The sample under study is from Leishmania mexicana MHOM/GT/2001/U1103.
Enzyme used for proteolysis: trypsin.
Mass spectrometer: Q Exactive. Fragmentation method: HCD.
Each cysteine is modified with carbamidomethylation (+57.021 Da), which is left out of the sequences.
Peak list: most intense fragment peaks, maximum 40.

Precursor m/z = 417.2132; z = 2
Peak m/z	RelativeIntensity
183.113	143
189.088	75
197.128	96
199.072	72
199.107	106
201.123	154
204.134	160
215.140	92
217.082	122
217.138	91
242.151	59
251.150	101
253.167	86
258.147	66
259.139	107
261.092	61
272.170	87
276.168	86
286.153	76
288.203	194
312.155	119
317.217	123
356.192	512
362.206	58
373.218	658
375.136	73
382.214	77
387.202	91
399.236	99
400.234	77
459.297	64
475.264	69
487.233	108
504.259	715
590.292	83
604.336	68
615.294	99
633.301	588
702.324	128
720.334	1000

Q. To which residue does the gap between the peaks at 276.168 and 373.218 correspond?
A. The separation is 97.050, consistent with proline (P) at residue mass 97.053.

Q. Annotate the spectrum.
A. 183.113 (b2-18); 189.088 (int(SE-28)); 199.072 (int(SE-18)); 199.107 (int(PT)); 201.123 (b2); 217.082 (int(SE)); 259.139 (y2-17); 261.092 (int(EM)); 276.168 (y2); 312.155 (b3-18); 356.192 (y3-17); 373.218 (y3); 487.233 (y4-17); 504.259 (y4); 615.294 (y5-18); 633.301 (y5); 702.324 (y6-18); 720.334 (y6)

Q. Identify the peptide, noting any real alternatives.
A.
1. LSEMPTR: almost certain

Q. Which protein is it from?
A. Flagellar attachment zone protein (LMXM_33_0690, E9B4N8), residues 495 to 501.

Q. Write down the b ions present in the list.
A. b2.